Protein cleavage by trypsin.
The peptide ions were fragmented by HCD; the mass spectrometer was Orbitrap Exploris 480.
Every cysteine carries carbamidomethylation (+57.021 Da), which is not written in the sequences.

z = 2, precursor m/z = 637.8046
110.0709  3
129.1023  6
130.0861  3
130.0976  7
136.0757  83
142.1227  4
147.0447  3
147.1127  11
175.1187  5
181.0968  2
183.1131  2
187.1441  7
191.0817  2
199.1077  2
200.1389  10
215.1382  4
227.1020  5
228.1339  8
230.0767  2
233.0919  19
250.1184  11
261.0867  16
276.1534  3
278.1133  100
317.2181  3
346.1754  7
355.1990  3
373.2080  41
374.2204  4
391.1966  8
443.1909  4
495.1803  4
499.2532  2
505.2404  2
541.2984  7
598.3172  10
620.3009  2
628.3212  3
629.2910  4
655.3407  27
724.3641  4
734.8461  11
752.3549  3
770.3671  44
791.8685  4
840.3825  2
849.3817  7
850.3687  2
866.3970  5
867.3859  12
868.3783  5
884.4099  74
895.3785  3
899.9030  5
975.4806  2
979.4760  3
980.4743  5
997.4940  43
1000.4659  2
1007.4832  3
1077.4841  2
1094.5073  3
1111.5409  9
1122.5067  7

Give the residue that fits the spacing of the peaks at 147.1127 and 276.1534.
Measured gap 129.0407 versus residue mass 129.0426: a match to glutamate (E).

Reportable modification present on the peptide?
Reportable modification: yes; deamidation on N5.

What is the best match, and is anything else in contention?
YNINN(+0.98)GGPAPEK (confidence 99%)

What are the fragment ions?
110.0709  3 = ?
129.1023  6 = y1-H2O
130.0861  3 = y1-NH3
130.0976  7 = ?
136.0757  83 = Imm-Y
142.1227  4 = ?
147.0447  3 = ?
147.1127  11 = y1
175.1187  5 = ?
181.0968  2 = ?
183.1131  2 = ?
187.1441  7 = ?
191.0817  2 = ?
199.1077  2 = int. PE-CO
200.1389  10 = int. NI-CO
215.1382  4 = ?
227.1020  5 = int. PE
228.1339  8 = int. NI
230.0767  2 = int. NN(+0.98)
233.0919  19 = ?
250.1184  11 = a2
261.0867  16 = b2-NH3
276.1534  3 = y2
278.1133  100 = b2
317.2181  3 = ?
346.1754  7 = ?
355.1990  3 = y3-H2O
373.2080  41 = y3
374.2204  4 = ?
391.1966  8 = b3
443.1909  4 = ?
495.1803  4 = ?
499.2532  2 = y10 2+
505.2404  2 = b4
541.2984  7 = y5
598.3172  10 = y6
620.3009  2 = ?
628.3212  3 = ?
629.2910  4 = precursor-NH3 2+
655.3407  27 = y7
724.3641  4 = ?
734.8461  11 = ?
752.3549  3 = y8-H2O
770.3671  44 = y8
791.8685  4 = ?
840.3825  2 = ?
849.3817  7 = ?
850.3687  2 = ?
866.3970  5 = y9-H2O
867.3859  12 = y9-NH3
868.3783  5 = ?
884.4099  74 = y9
895.3785  3 = ?
899.9030  5 = ?
975.4806  2 = ?
979.4760  3 = y10-H2O
980.4743  5 = y10-NH3
997.4940  43 = y10
1000.4659  2 = ?
1007.4832  3 = ?
1077.4841  2 = ?
1094.5073  3 = y11-NH3
1111.5409  9 = y11
1122.5067  7 = ?

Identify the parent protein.
phosphoglucomutase (alpha-D-glucose-1,6-bisphosphate-dependent) (pgm, Q1MBS6, Rhizobium johnstonii), residues 126 to 137; number of other genes with the same peptide: 15.